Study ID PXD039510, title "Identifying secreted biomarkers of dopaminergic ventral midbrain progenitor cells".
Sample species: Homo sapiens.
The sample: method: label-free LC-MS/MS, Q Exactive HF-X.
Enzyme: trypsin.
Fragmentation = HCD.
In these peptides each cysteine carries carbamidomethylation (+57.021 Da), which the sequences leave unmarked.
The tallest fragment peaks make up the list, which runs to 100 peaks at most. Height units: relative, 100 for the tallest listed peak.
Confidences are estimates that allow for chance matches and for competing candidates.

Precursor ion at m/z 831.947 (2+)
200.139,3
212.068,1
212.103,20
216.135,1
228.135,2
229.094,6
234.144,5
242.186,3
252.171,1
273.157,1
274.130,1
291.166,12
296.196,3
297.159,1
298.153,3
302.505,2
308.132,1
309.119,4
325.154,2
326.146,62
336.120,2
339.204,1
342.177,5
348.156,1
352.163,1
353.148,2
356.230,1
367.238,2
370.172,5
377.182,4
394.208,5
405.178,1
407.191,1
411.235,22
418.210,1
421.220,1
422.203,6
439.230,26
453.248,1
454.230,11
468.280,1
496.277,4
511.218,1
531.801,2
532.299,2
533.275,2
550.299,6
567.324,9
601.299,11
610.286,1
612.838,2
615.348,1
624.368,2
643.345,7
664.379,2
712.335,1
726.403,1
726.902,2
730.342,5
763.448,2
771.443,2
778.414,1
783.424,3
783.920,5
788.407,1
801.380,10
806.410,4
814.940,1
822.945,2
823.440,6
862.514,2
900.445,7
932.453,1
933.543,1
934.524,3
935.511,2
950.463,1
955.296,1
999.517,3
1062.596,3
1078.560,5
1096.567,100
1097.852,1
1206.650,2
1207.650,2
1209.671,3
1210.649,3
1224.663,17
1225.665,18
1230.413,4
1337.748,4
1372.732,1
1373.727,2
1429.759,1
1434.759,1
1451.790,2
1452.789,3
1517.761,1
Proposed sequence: PNNLKPVVAEFYGSK - 99%
Modifications: none; Chemical formula: C77H119N19O22; Intensity explained: 87%; Bond coverage: 13 of 14; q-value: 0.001; Protein match: Serotransferrin (TF, P02787); Organism: Homo sapiens; Termini: one end was not made by the enzyme
Explained peaks:
* 200.139 = internal-NL-CO
* 212.103 = b2
* 216.135 = y2-H2O
* 228.135 = internal-NL
* 229.094 = internal-NN
* 234.144 = y2
* 242.186 = internal-LK
* 273.157 = y3-H2O
* 291.166 = y3
* 296.196 = internal-PVV
* 298.153 = a3
* 308.132 = b3-H2O
* 309.119 = b3-NH3
* 326.146 = b3
* 342.177 = internal-NNL
* 348.156 = internal-AEF
* 356.230 = internal-NLK
* 367.238 = internal-PVVA
* 411.235 = a4
* 421.220 = b4-H2O
* 422.203 = b4-NH3
* 439.230 = b4
* 454.230 = y4
* 496.277 = internal-PVVAE
* 511.218 = internal-AEFY
* 531.801 = b10^2
* 532.299 = b10^2 iso1
* 550.299 = b5-NH3
* 567.324 = b5
* 601.299 = y5
* 612.838 = y11^2
* 643.345 = internal-PVVAEF
* 664.379 = b6
* 712.335 = y6-H2O
* 726.403 = y13^2
* 726.902 = y13^2 iso1
* 730.342 = y6
* 763.448 = b7
* 783.424 = y14^2
* 783.920 = y14^2 iso1
* 801.380 = y7
* 822.945 = parent-H2O^2
* 823.440 = parent-NH3^2
* 862.514 = b8
* 900.445 = y8
* 933.543 = b9
* 999.517 = y9
* 1062.596 = b10
* 1078.560 = y10-H2O
* 1096.567 = y10
* 1206.650 = y11-H2O
* 1207.650 = y11-H2O iso1
* 1209.671 = b11
* 1224.663 = y11
* 1225.665 = y11 iso1
* 1337.748 = y12
* 1372.732 = b12
* 1373.727 = b12 iso1
* 1429.759 = b13
* 1434.759 = y13-NH3
* 1451.790 = y13
* 1452.789 = y13 iso1